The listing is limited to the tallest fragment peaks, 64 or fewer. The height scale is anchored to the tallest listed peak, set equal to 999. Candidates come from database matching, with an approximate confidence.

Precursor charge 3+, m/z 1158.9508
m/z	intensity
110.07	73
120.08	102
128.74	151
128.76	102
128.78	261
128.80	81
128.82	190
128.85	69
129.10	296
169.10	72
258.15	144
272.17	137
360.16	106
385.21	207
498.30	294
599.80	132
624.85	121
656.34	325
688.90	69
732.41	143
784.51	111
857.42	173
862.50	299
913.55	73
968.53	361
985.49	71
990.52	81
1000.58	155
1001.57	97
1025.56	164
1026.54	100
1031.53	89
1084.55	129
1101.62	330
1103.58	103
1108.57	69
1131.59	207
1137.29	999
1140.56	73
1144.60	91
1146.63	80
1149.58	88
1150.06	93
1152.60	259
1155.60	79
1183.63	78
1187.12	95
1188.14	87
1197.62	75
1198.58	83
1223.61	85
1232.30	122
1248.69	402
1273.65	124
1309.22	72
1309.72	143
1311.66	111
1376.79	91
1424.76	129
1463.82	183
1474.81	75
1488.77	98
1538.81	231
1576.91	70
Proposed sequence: RLDIPM[Oxidation]DQVDLLNPDFLSKFTSETGKILPR, confident
Modifications: oxidation on M6
Backbone bonds with an ion: 16 of 29
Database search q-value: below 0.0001
Source protein: Small ribosomal subunit protein bS18 (rpsR, A0A6N2RP69)
Organism: Akkermansia muciniphila
Observed mass: 3473.831 Da
Order not fixed by the main ion series: R1-I4, P5-D7, D10-L12, P14-D15, T24-L28, P29-R30
Peak annotations: 120.08 = Imm-F, 272.17 = y2, 360.16 = internal PDF, 498.30 = b4, 624.85 = y11(2+), 688.90 = y12(2+), 732.41 = y13(2+), 784.51 = y7, 857.42 = b7, 862.50 = y15(2+), 913.55 = y8, 968.53 = y17(2+), 985.49 = b8, 1000.58 = y9, 1025.56 = y18(2+), 1084.55 = b9, 1101.62 = y10, 1248.69 = y11, 1309.72 = y23(2+), 1376.79 = y12, 1463.82 = y13, 1576.91 = y14

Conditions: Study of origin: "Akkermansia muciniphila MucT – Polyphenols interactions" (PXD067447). The material is from Akkermansia muciniphila ATCC BAA-835. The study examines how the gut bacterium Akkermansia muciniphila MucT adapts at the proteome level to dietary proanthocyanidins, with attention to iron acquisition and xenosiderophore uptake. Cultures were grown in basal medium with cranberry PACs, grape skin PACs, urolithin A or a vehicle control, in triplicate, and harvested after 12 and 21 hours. Sample conditions: strain: MucT (ATCC BAA-835); material: cells; medium: basal medium; treatment: vehicle control; time: 21 h. The proteins had been digested by trypsin. The peptide ions were fragmented by HCD; the mass spectrometer was Orbitrap Exploris 480.